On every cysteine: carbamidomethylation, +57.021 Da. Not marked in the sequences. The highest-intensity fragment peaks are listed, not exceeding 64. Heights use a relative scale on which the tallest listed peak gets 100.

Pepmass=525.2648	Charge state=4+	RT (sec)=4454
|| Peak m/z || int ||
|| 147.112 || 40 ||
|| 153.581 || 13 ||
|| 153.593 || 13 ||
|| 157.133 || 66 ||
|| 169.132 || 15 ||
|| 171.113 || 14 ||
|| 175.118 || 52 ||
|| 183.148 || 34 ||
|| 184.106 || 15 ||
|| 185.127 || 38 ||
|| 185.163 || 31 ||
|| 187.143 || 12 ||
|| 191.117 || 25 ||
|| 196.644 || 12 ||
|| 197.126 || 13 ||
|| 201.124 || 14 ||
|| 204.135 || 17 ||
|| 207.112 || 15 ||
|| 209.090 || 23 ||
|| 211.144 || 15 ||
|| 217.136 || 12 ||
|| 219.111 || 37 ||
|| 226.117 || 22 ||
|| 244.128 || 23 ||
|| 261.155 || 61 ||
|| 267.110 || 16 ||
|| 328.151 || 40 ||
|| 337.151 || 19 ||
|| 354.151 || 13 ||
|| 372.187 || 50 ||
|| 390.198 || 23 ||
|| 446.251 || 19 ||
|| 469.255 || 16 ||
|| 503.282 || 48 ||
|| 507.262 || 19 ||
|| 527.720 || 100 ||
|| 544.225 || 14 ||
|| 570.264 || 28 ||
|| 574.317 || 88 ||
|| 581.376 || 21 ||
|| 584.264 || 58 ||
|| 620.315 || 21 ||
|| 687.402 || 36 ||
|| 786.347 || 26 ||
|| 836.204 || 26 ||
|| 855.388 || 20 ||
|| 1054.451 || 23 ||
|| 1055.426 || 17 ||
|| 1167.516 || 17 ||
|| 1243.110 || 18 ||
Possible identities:
#1 FAYPHGHDELLMIALENK | 0.99
Error: -2.5 ppm
Protein: Uncharacterized protein (NITMOv2_1449, A0A0K2GA80)
Protein's organism: Nitrospira moscoviensis
Peak annotations: 147.11 y_1; 157.13 internal IA-CO; 185.13 internal IA; 191.12 a_2; 219.11 b_2; 244.13 y_2-NH3; 261.16 y_2; 328.15 b_6-H2O 2+; 372.19 y_3-H2O; 390.20 y_3; 503.28 y_4; 527.72 b_9 2+; 544.23 internal PHGHD; 574.32 y_5; 584.26 b_10 2+; 687.40 y_6; 1167.52 b_10

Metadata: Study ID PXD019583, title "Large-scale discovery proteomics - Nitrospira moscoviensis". Species: Nitrospira moscoviensis. Experimental condition: run type: fraction series; strain: M-1; genome: NZ_CP011801.1; material: cells; medium: NOB mineral salts medium with nitrite; setting: membrane bioreactor, steady state; extract: soluble protein fraction, high pH reversed-phase fractionated; fraction: high pH fraction 6. Protease used: trypsin. Spectra from Q Exactive.